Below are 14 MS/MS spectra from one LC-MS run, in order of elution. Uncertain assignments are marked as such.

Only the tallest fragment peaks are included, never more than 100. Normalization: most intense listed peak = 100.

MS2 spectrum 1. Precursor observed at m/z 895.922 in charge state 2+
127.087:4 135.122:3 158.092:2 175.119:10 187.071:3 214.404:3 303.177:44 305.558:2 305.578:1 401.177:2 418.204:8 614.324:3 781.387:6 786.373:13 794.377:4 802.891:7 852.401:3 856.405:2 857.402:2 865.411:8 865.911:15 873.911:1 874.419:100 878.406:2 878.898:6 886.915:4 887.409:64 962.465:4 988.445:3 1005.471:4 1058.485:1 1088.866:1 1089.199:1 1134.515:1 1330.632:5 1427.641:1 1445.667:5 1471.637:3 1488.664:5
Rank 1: GETGLRGDTGNTGR[Deamidated]DGAR [40%]
Peak annotations: y1-NH3 at 158.092, y1 at 175.119, b2 at 187.071, y3 at 303.177, y4-NH3 at 401.177, y4 at 418.204, b6 at 614.324, b8 at 786.373, y16-NH3^2 at 794.377, y16^2 at 802.891, p-H2O^2 at 886.915, y10-NH3 at 988.445, y10 at 1005.471, b11 at 1058.485, b15-NH3 at 1471.637, b15 at 1488.664

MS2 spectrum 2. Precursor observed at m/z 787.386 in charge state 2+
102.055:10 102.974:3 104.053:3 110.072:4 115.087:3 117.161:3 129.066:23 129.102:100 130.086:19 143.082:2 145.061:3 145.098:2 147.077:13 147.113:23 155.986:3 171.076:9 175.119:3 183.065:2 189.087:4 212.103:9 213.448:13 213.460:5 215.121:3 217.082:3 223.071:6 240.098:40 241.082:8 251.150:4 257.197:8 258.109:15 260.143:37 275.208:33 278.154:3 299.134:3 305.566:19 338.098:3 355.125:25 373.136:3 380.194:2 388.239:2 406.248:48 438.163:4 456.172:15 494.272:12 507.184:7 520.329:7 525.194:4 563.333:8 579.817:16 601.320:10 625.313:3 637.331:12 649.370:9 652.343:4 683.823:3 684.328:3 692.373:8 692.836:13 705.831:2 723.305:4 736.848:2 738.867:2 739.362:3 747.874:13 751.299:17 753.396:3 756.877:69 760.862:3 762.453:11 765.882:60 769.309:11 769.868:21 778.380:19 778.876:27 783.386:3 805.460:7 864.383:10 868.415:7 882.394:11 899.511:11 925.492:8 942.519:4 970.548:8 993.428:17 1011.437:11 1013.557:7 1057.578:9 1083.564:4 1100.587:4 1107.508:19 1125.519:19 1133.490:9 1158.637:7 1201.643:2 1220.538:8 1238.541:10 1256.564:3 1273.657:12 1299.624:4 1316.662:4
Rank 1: EQDTSAHLER[Deamidated]MKK [90%]
Elemental formula: C64H108N20O24S; Explained intensity: 48%; Bond coverage: 11 of 12
Peak annotations: a1 at 102.055, immonium M at 104.053, immonium H at 110.072, y1-H2O at 129.102, y1-NH3 at 130.086, y1 at 147.113, b2-H2O at 240.098, b2-NH3 at 241.082, y2-H2O at 257.197, b2 at 258.109, y2 at 275.208, b3-H2O at 355.125, b3 at 373.136, internal HLE at 380.194, y3-H2O at 388.239, y3 at 406.248, b4-H2O at 456.172, y4 at 563.333, y10^2 at 601.320, y5 at 692.373, b7-H2O at 751.299, b7 at 769.309, p-H2O^2 at 778.380, p-NH3^2 at 778.876, y6 at 805.460, b8-H2O at 864.383, b8 at 882.394, y7-NH3 at 925.492, y7 at 942.519, b9-H2O at 993.428, b9 at 1011.437, y8 at 1013.557, y9-NH3 at 1083.564, y9 at 1100.587, y10 at 1201.643, y11-NH3 at 1299.624, y11 at 1316.662

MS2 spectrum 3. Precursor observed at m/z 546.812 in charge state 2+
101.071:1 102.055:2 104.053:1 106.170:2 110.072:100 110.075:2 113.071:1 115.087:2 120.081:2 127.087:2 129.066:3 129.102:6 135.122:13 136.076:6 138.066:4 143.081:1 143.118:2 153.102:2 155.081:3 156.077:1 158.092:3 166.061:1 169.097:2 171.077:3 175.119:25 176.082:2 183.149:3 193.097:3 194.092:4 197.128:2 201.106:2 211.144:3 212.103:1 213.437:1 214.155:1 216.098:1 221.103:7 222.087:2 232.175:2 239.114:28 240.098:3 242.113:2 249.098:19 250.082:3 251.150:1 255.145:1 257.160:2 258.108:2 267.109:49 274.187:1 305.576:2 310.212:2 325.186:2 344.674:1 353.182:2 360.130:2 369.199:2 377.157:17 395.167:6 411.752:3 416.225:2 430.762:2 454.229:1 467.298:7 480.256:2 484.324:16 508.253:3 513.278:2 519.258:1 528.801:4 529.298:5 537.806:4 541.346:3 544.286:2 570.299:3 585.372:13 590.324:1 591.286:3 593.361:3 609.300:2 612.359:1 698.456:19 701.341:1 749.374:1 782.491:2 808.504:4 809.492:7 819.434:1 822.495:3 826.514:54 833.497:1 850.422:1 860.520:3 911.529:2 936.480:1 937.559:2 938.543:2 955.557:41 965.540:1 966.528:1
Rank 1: HEQLTPLVR [99%]
Elemental formula: C48H81N15O14; Explained intensity: 73%; Bond coverage: 7 of 8; Taxon: Mus musculus; Cleavage: one end was not made by the enzyme
Peak annotations: immonium Q at 101.071, immonium E at 102.055, immonium H at 110.072, y1-NH3 at 158.092, y1 at 175.119, internal PL-CO at 183.149, internal PL at 211.144, a2 at 239.114, internal EQ-H2O at 240.098, b2-H2O at 249.098, y2-NH3 at 257.160, internal EQ at 258.108, b2 at 267.109, y2 at 274.187, internal PLV at 310.212, b6-H2O^2 at 344.674, b3-H2O at 377.157, b3 at 395.167, y4-NH3 at 467.298, a4 at 480.256, y4 at 484.324, b4 at 508.253, p-H2O^2 at 537.806, y5 at 585.372, b5-H2O at 591.286, b5 at 609.300, y6 at 698.456, y7-H2O at 808.504, y7-NH3 at 809.492, b7 at 819.434, y7 at 826.514, y8 at 955.557

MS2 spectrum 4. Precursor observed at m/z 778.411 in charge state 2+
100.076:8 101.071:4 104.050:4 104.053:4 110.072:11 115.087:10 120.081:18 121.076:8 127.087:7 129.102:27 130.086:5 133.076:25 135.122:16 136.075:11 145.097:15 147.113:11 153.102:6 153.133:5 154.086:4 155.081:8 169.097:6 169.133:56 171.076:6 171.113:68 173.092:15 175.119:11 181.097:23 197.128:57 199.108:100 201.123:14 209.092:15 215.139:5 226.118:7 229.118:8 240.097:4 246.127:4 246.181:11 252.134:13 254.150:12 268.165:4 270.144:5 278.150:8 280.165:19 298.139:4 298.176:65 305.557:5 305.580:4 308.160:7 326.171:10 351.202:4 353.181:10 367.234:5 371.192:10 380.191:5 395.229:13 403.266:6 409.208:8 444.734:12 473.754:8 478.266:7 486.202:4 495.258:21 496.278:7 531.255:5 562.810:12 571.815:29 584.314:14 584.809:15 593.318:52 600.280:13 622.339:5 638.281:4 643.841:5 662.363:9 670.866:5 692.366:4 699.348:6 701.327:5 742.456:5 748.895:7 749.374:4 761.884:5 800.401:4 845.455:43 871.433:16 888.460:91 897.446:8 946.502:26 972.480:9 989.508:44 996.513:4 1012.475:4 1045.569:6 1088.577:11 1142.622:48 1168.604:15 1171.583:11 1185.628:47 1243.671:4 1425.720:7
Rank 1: ATPTPVTPEMQR[Deamidated]VK [65%]; ATPTPVTPEMQ[Deamidated]RVK [15%]
The peaks do not settle the modification site.
Peak annotations (best match): immonium Q at 101.071, immonium M at 104.053, y1-H2O at 129.102, y1-NH3 at 130.086, a2 at 145.097, y1 at 147.113, b2-H2O at 155.081, b2 at 173.092, y2 at 246.181, b3-H2O at 252.134, b3 at 270.144, internal TPV-H2O at 280.165, internal TPV at 298.176, b4-H2O at 353.181, b4 at 371.192, internal PTPV at 395.229, y3 at 403.266, y7^2 at 444.734, internal PEMQ at 486.202, y8^2 at 495.258, internal PTPVT at 496.278, y10-H2O^2 at 584.314, y10-NH3^2 at 584.809, y10^2 at 593.318, y11^2 at 643.841, y5 at 662.363, y12^2 at 692.366, y7-NH3 at 871.433, y7 at 888.460, y8-NH3 at 972.480, y8 at 989.508, y9 at 1088.577, y10-NH3 at 1168.604, y10 at 1185.628

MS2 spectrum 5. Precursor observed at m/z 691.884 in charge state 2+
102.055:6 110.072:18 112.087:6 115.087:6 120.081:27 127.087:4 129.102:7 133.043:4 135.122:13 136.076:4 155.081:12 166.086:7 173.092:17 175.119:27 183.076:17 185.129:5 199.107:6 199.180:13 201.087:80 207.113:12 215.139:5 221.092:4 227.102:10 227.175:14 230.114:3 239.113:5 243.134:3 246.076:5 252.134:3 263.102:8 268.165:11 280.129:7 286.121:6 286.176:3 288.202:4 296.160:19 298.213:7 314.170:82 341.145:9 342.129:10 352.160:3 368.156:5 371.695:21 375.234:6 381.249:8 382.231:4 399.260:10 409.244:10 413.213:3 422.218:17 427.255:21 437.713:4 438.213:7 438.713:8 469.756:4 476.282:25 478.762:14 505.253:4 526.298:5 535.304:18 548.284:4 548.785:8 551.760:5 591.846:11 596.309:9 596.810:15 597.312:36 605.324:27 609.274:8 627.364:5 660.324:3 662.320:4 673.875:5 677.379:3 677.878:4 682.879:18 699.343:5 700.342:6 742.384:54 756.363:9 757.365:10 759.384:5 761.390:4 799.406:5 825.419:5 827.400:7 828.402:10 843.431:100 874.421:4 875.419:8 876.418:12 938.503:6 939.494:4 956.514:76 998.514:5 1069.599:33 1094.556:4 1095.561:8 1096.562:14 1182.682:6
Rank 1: EALLLTHETSIR [99%]
Elemental formula: C60H103N17O20; Explained intensity: 66%; Bond coverage: 11 of 11; Taxon: Mus musculus; Cleavage: one end was not made by the enzyme
Peak annotations: a1 at 102.055, immonium H at 110.072, immonium R-NH3 at 112.087, a2 at 173.092, y1 at 175.119, b2-H2O at 183.076, internal AL at 185.129, internal LL-CO at 199.180, b2 at 201.087, internal LT at 215.139, internal LL at 227.175, internal TH at 239.113, a3 at 286.176, y2 at 288.202, b3-H2O at 296.160, internal ALL at 298.213, b3 at 314.170, internal THE at 368.156, y6^2 at 371.695, y3 at 375.234, a4 at 399.260, b4-H2O at 409.244, y7-H2O^2 at 413.213, y7^2 at 422.218, b4 at 427.255, y8-H2O^2 at 469.756, y4 at 476.282, y8^2 at 478.762, y9-H2O^2 at 526.298, y9^2 at 535.304, b10^2 at 548.284, y10^2 at 591.846, y5 at 605.324, y11^2 at 627.364, p-H2O^2 at 682.879, y6 at 742.384, y7-H2O at 825.419, y7 at 843.431, y8-H2O at 938.503, y8-NH3 at 939.494, y8 at 956.514, y9 at 1069.599, b10 at 1095.561, y10 at 1182.682

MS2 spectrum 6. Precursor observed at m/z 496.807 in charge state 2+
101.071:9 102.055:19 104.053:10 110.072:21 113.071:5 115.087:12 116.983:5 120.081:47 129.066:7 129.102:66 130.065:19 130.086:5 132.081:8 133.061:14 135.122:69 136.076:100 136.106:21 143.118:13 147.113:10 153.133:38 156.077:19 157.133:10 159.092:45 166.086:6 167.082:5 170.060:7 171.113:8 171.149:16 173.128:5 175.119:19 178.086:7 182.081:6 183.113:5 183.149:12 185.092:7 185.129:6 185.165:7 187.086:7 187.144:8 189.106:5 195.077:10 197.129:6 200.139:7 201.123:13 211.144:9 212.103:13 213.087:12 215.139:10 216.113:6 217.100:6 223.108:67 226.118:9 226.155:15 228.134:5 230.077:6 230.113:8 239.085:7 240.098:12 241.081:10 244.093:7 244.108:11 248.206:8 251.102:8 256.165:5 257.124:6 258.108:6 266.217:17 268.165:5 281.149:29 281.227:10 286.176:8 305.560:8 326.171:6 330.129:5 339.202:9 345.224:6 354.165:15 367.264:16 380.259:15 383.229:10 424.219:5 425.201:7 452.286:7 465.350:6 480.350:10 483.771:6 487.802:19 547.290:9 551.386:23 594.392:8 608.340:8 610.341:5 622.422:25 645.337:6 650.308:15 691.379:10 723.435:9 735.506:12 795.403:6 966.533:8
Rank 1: QELAALTLK[Label:13C(6)] [99%]
Elemental formula: C38[13C]6H79N11O14; Explained intensity: 26%; Bond coverage: 7 of 8; Taxon: Mus musculus
Peak annotations: a1 at 101.071, immonium E at 102.055, y1-H2O at 135.122, y1-NH3 at 136.106, y1 at 153.133, a2 at 230.113, b2-H2O at 240.098, b2-NH3 at 241.081, y2-H2O at 248.206, b2 at 258.108, y2 at 266.217, b3-NH3 at 354.165, y3 at 367.264, b4-H2O at 424.219, b4-NH3 at 425.201, y4 at 480.350, p-H2O^2 at 487.802, y5 at 551.386, b6-H2O at 608.340, y6 at 622.422, y7 at 735.506

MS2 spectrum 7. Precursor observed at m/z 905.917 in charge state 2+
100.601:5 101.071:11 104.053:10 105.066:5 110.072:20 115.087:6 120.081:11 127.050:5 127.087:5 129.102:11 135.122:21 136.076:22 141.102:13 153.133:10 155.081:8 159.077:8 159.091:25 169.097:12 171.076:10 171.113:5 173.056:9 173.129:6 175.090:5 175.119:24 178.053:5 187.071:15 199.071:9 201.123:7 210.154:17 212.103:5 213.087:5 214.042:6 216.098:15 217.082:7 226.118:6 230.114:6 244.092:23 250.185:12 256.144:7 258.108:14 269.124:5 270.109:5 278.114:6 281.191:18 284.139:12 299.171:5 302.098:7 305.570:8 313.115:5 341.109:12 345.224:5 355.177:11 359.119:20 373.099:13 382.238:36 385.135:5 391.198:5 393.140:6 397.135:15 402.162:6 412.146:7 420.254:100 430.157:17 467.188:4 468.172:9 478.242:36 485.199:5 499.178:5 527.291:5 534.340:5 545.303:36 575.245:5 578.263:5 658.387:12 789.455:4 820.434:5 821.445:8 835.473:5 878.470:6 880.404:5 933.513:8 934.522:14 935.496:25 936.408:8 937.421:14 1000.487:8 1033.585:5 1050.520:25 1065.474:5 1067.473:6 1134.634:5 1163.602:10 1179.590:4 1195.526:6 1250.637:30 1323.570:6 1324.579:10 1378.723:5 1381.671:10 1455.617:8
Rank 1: GDADAMSLDGGYIYTAGK[Label:13C(6)] [99%]
Elemental formula: C71[13C]6H117N19O29S; Explained intensity: 41%; Bond coverage: 16 of 17; Taxon: Mus musculus
Peak annotations: immonium M at 104.053, y1-H2O at 135.122, immonium Y at 136.076, y1 at 153.133, b2 at 173.056, y2 at 210.154, internal TAG-H2O at 212.103, a3 at 216.098, internal TAG at 230.114, b3 at 244.092, internal ADA at 258.108, internal GGY at 278.114, y3 at 281.191, internal DAD at 302.098, b4-H2O at 341.109, b4 at 359.119, y4 at 382.238, internal GGYI at 391.198, internal DGGY at 393.140, a5 at 402.162, b5-H2O at 412.146, b5 at 430.157, y5-H2O at 527.291, y5 at 545.303, y6 at 658.387, y7 at 821.445, y8 at 878.470, y9 at 935.496, y10 at 1050.520, y11 at 1163.602, y12 at 1250.637, y13 at 1381.671

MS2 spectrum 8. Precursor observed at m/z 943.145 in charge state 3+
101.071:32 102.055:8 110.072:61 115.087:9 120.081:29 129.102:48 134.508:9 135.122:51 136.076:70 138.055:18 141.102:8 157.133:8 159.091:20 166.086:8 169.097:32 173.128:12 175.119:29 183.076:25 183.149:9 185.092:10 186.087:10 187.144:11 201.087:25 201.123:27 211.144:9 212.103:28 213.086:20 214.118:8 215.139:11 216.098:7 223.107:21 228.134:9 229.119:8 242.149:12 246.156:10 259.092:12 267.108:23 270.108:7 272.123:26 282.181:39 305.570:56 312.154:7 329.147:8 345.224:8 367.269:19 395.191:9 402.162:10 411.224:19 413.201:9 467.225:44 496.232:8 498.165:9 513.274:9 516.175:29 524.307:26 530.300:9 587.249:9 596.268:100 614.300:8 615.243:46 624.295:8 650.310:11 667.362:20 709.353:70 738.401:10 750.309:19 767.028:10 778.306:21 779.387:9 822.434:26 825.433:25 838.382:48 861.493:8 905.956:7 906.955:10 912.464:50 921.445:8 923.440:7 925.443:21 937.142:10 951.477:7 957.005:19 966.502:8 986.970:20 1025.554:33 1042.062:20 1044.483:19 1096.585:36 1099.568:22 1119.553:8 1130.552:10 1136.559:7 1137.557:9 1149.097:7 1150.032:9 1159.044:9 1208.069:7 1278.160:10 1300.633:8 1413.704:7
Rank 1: LPAIEPSDQGQYLC[Carbamidomethyl]RALSSAGQHVAR at M+3 [98%]
Elemental formula: C120H194N38O39S; Explained intensity: 28%; Bond coverage: 14 of 25; Taxon: Mus musculus
Peak annotations: immonium Q at 101.071, immonium E at 102.055, immonium H at 110.072, immonium Y at 136.076, y1 at 175.119, a2 at 183.149, b2 at 211.144, internal SAG at 216.098, y2 at 246.156, b3 at 282.181, y3 at 345.224, internal PAIE at 411.224, y10^2 at 513.274, b5 at 524.307, y6 at 667.362, y7 at 738.401, y8 at 825.433, y9 at 912.464, b9 at 951.477, y10 at 1025.554, y11 at 1096.585, b11 at 1136.559, b11 M+1 at 1137.557

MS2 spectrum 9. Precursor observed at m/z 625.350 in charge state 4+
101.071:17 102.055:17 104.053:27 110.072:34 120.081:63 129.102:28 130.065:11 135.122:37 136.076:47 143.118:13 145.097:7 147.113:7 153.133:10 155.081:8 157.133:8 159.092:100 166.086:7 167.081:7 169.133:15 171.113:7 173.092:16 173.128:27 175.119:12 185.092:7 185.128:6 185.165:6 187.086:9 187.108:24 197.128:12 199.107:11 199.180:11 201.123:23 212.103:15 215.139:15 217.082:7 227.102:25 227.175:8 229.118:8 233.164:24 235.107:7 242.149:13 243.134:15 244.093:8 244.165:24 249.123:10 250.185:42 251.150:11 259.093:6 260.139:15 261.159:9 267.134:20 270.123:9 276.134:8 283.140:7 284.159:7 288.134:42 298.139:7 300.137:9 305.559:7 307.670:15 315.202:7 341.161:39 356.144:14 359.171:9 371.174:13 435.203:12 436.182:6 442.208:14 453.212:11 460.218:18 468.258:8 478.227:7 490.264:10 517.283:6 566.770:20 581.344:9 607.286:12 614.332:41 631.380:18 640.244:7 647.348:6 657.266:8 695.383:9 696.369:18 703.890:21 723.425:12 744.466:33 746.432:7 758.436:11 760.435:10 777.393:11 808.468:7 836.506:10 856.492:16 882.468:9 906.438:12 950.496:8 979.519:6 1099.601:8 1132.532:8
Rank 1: LEGPHLSLK[Label:13C(6)]GPGVDLPSVDLSMPK[Label:13C(6)] [90%]
Elemental formula: C99[13C]12H184N28O34S; Explained intensity: 20%; Bond coverage: 10 of 23; Taxon: Mus musculus
Peak annotations: immonium E at 102.055, immonium M at 104.053, immonium H at 110.072, y1-H2O at 135.122, y1 at 153.133, a2 at 215.139, b2 at 243.134, y2 at 250.185, y4 at 468.258, y9^2 at 490.264, y5 at 581.344, b6 at 647.348, b14-NH3^2 at 695.383, y6 at 696.369, b14^2 at 703.890, b15^2 at 760.435, y8 at 882.468, y9 at 979.519

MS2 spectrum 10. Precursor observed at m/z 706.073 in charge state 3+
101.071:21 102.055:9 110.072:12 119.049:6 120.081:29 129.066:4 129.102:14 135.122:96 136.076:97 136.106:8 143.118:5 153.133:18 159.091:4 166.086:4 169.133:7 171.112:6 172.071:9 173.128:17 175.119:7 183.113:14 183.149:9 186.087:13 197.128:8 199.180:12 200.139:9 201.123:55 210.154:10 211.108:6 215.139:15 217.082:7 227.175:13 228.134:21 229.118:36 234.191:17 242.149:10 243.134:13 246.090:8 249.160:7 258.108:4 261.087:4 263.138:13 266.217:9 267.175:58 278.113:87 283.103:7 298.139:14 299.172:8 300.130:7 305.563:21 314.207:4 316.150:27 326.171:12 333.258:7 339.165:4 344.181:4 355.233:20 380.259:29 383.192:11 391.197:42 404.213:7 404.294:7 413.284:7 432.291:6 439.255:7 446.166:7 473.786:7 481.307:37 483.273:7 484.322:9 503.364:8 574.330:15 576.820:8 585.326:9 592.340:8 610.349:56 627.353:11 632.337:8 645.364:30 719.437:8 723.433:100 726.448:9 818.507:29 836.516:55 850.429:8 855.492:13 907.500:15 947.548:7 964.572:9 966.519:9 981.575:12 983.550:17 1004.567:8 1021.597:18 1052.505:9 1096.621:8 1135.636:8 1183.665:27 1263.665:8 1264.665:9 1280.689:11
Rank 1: VK[Label:13C(6)]VGLSDLYNGQILETIGGK[Label:13C(6)] [99%]
Elemental formula: C82[13C]12H158N24O30; Explained intensity: 55%; Bond coverage: 15 of 19; Taxon: Mus musculus
Peak annotations: immonium Q at 101.071, immonium E at 102.055, y1-H2O at 135.122, immonium Y at 136.076, y1-NH3 at 136.106, y1 at 153.133, y2 at 210.154, internal IGG at 228.134, b2 at 234.191, y3 at 267.175, internal LSD-H2O at 298.139, internal GQI at 299.172, internal NGQ at 300.130, internal LSD at 316.150, internal LET-H2O at 326.171, b3 at 333.258, internal LET at 344.181, internal QIL at 355.233, y4 at 380.259, internal LYN at 391.197, internal K[Label:13C(6)]VGL at 404.294, y9-H2O^2 at 473.786, y5 at 481.307, b5 at 503.364, b11^2 at 576.820, y6-H2O at 592.340, y6 at 610.349, b12-NH3^2 at 632.337, y7 at 723.433, b8 at 818.507, y8 at 836.516, y9-NH3 at 947.548, y9 at 964.572, b9 at 981.575, y10-NH3 at 1004.567, y10 at 1021.597, y11 at 1135.636, b12-NH3 at 1263.665, b12-NH3 M+1 at 1264.665, b12 at 1280.689

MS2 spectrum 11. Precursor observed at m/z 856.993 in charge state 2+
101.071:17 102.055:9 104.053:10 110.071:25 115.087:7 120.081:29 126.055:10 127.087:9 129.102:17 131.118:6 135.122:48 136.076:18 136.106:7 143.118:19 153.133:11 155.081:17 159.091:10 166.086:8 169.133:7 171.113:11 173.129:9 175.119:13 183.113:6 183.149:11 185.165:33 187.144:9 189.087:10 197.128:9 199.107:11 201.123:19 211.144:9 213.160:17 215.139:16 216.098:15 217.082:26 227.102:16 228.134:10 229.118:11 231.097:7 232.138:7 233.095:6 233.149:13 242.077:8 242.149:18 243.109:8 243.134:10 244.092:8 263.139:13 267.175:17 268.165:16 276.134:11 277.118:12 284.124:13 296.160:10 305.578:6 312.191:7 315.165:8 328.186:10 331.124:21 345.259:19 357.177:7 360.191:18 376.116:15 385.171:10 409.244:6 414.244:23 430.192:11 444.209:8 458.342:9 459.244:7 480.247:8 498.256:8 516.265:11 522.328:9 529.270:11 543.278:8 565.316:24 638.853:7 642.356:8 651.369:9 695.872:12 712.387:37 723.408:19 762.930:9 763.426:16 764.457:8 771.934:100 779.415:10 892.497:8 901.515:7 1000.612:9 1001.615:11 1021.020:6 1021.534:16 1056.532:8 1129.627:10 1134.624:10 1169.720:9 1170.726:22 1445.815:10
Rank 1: GLPPTLLELHLDFNK[Label:13C(6)] [90%]
Elemental formula: C74[13C]6H127N19O22; Explained intensity: 35%; Bond coverage: 11 of 14; Taxon: Mus musculus
Peak annotations: immonium E at 102.055, immonium H at 110.071, immonium F at 120.081, y1-H2O at 135.122, y1-NH3 at 136.106, a2 at 143.118, y1 at 153.133, b2 at 171.113, y2 at 267.175, b3 at 268.165, internal PPT at 296.160, internal PTL at 312.191, internal LPPT at 409.244, y3 at 414.244, internal PPTLL at 522.328, y4 at 529.270, y5 at 642.356, internal PPTLLE at 651.369, y12^2 at 723.408, y13-H2O^2 at 762.930, y13-NH3^2 at 763.426, y13^2 at 771.934, y6 at 779.415, y7 at 892.497, y8 at 1021.534, y9 at 1134.624, y12 at 1445.815

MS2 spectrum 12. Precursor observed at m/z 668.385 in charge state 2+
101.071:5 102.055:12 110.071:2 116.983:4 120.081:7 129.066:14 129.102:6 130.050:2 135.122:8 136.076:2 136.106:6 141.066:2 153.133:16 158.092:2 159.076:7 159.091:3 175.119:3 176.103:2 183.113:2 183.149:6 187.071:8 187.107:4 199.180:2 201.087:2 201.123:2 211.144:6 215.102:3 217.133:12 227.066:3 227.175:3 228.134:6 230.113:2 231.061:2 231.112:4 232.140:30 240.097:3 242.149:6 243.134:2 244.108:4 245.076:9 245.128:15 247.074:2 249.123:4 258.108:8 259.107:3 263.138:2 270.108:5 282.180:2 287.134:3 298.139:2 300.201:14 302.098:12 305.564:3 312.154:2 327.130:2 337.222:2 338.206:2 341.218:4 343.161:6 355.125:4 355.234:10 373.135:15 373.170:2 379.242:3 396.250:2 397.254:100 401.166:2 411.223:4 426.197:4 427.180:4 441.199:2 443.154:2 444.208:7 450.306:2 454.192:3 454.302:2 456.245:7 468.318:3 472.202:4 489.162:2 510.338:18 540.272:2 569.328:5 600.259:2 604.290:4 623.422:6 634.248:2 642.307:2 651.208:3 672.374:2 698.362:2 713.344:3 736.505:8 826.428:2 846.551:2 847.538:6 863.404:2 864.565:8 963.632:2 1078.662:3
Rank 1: AGEDVQLLIPFK[Label:13C(6)] [99%]
Elemental formula: C56[13C]6H100N14O18; Explained intensity: 73%; Bond coverage: 10 of 11; Taxon: Mus musculus
Peak annotations: a2 at 101.071, immonium E at 102.055, immonium F at 120.081, b2 at 129.066, y1-H2O at 135.122, y1-NH3 at 136.106, y1 at 153.133, internal GE-CO at 159.076, internal IP-CO at 183.149, internal GE at 187.071, internal DV-CO at 187.107, internal LL-CO at 199.180, internal IP at 211.144, internal DV at 215.102, internal PF-CO at 217.133, internal ED-H2O at 227.066, internal LL at 227.175, internal VQ at 228.134, a3 at 230.113, b3-H2O at 240.097, internal QL at 242.149, internal ED at 245.076, internal PF at 245.128, b3 at 258.108, y2 at 300.201, internal GED at 302.098, internal VQL at 341.218, internal DVQ at 343.161, b4-H2O at 355.125, internal QLL at 355.234, b4 at 373.135, y3-H2O at 379.242, y3 at 397.254, internal GEDV at 401.166, a5 at 444.208, b5-H2O at 454.192, internal VQLL at 454.302, internal DVQL at 456.245, internal QLLI at 468.318, b5 at 472.202, y4 at 510.338, b6 at 600.259, y5 at 623.422, b7 at 713.344, y6 at 736.505, b8 at 826.428, y7-NH3 at 847.538, y7 at 864.565, y8 at 963.632, y9 at 1078.662

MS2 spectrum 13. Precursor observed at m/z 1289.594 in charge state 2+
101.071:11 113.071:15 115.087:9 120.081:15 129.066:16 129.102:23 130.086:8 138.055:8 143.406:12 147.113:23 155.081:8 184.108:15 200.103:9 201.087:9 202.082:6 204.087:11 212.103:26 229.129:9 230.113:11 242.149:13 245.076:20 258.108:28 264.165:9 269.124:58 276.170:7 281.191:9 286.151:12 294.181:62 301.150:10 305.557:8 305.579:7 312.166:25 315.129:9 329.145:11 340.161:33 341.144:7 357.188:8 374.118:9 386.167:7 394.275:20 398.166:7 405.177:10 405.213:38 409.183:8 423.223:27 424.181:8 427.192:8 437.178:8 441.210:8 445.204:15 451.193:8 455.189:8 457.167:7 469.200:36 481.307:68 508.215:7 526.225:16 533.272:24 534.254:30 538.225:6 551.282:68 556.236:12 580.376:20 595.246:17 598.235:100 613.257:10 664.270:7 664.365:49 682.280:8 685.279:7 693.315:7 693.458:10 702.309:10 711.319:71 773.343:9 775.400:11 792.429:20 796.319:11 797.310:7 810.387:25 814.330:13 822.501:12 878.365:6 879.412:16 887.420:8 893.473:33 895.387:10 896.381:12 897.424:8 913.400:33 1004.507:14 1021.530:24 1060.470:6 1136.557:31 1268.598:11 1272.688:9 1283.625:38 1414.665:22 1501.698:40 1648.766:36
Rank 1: R[Deamidated]AGAEGSSNVFSMFDQTQIQEFK [90%]
Elemental formula: C111H168N30O39S; Explained intensity: 57%; Bond coverage: 16 of 22; Taxon: Mus musculus
Peak annotations: immonium Q at 101.071, immonium F at 120.081, internal AG at 129.066, y1-H2O at 129.102, y1-NH3 at 130.086, y1 at 147.113, internal AGA at 200.103, internal AE at 201.087, internal SN at 202.082, b2-NH3 at 212.103, b2 at 229.129, internal QT at 230.113, internal QI at 242.149, internal QE at 258.108, b3-NH3 at 269.124, y2-H2O at 276.170, b3 at 286.151, y2 at 294.181, internal SNV at 301.150, internal GAEG at 315.129, internal AGAE at 329.145, b4-NH3 at 340.161, b4 at 357.188, internal QEF at 405.177, y3-H2O at 405.213, y3 at 423.223, b5-NH3 at 469.200, b6-NH3 at 526.225, y4-H2O at 533.272, y4-NH3 at 534.254, y4 at 551.282, b7-NH3 at 613.257, y5 at 664.365, y6-NH3 at 775.400, y6 at 792.429, b9-NH3 at 814.330, y7 at 893.473, b10-NH3 at 913.400, y8-NH3 at 1004.507, y8 at 1021.530, b11-NH3 at 1060.470, y9 at 1136.557, y10 at 1283.625, y11 at 1414.665, y12 at 1501.698, y13 at 1648.766

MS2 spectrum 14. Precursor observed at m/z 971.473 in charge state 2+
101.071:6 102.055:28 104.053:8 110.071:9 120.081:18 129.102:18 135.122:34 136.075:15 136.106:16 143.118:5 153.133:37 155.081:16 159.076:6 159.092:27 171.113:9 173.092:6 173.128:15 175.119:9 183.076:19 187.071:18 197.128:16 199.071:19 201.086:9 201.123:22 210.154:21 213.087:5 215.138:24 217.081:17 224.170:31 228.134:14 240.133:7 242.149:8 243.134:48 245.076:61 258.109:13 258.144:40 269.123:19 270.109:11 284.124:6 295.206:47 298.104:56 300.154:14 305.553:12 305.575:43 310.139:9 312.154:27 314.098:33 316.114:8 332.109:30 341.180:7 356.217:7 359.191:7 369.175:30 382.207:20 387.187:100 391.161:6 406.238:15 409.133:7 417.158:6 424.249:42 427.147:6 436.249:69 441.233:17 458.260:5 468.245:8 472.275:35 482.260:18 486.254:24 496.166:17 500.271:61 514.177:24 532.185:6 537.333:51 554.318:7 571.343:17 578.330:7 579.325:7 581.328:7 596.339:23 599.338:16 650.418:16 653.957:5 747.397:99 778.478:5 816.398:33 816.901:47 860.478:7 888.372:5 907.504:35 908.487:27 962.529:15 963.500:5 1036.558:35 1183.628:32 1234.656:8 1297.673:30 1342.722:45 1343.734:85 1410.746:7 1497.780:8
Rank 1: EADESLNFEEQILEAAK[Label:13C(6)] [99%]
Elemental formula: C77[13C]6H130N20O33; Explained intensity: 31%; Bond coverage: 14 of 16; Taxon: Mus musculus
Peak annotations: immonium Q at 101.071, a1 at 102.055, immonium F at 120.081, y1-H2O at 135.122, y1-NH3 at 136.106, y1 at 153.133, a2 at 173.092, b2-H2O at 183.076, b2 at 201.086, y2 at 224.170, y3 at 295.206, b3-H2O at 298.104, internal DES-H2O at 314.098, b3 at 316.114, internal DES at 332.109, internal ILE at 356.217, internal NFE at 391.161, y4-H2O at 406.238, y4 at 424.249, b4-H2O at 427.147, b5-H2O at 514.177, b5 at 532.185, y5 at 537.333, y6 at 650.418, y7 at 778.478, b8-H2O at 888.372, y9 at 1036.558, y10 at 1183.628, y11 at 1297.673, y12 at 1410.746, y13 at 1497.780

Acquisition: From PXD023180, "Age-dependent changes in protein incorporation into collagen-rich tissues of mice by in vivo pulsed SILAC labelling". The sample originates from Mus musculus. Protein cleavage by trypsin. Ions fragmented via HCD.